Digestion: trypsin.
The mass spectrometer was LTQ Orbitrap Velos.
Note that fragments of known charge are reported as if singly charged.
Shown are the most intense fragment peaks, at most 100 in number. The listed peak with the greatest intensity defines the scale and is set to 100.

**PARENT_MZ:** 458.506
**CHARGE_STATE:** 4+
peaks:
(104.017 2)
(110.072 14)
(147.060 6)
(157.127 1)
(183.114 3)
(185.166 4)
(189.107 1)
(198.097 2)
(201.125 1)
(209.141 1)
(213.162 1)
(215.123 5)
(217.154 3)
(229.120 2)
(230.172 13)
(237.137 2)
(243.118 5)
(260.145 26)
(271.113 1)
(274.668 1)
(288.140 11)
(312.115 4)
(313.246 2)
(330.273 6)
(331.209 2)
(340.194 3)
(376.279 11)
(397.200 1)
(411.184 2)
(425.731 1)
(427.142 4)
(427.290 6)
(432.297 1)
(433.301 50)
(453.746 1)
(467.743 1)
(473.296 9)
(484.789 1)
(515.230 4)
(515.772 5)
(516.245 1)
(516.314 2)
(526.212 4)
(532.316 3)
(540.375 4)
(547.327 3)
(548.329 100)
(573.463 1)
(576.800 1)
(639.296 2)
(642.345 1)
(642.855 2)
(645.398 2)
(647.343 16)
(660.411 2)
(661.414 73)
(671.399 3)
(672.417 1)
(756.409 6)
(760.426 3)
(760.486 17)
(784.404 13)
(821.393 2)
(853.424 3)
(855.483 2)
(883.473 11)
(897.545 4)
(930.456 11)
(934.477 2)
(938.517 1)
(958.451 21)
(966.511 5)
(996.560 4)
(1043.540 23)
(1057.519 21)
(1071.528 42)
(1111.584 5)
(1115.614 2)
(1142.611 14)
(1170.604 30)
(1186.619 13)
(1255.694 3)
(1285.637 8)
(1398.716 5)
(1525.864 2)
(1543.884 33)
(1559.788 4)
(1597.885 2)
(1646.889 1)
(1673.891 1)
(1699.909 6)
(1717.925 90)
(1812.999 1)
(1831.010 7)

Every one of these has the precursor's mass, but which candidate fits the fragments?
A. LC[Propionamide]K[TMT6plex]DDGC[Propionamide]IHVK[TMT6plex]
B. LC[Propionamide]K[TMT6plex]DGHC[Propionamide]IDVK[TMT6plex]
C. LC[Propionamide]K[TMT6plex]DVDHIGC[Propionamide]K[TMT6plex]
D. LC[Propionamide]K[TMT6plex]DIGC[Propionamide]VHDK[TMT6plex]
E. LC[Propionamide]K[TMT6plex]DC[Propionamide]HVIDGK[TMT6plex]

Option E: LC[Propionamide]K[TMT6plex]DC[Propionamide]HVIDGK[TMT6plex]. Matching b and y ions: 7 for A, 7 for B, 8 for C, 7 for D and 21 for E.

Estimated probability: 99%
Interpreted peaks:
110.072 → H immonium
185.166 → internal VI-CO
201.125 → internal ID-CO
209.141 → internal HV-CO
213.162 → internal VI
217.154 → y2 2+
229.120 → internal ID
230.172 → intact tag
237.137 → internal HV
260.145 → a2
274.668 → y3 2+
288.140 → b2
312.115 → internal C[Propionamide]H
331.209 → y4 2+
376.279 → y1
411.184 → internal C[Propionamide]HV
427.142 → internal DC[Propionamide]H
433.301 → y2
467.743 → b5 2+
473.296 → internal K[TMT6plex]D
526.212 → internal DC[Propionamide]HV
532.316 → internal C[Propionamide]K[TMT6plex]
548.329 → y3
576.800 → b7-H2O 2+
642.345 → b8 2+
645.398 → b3
647.343 → internal C[Propionamide]K[TMT6plex]D
661.414 → y4
760.426 → b4
760.486 → y5
784.404 → internal K[TMT6plex]DC[Propionamide]H
821.393 → internal C[Propionamide]K[TMT6plex]DC[Propionamide]
897.545 → y6
934.477 → b5
1043.540 → a6
1071.528 → b6
1142.611 → a7
1170.604 → b7
1186.619 → y8
1398.716 → b9
1525.864 → y9-H2O
1543.884 → y9
1699.909 → y10-H2O
1717.925 → y10
1831.010 → precursor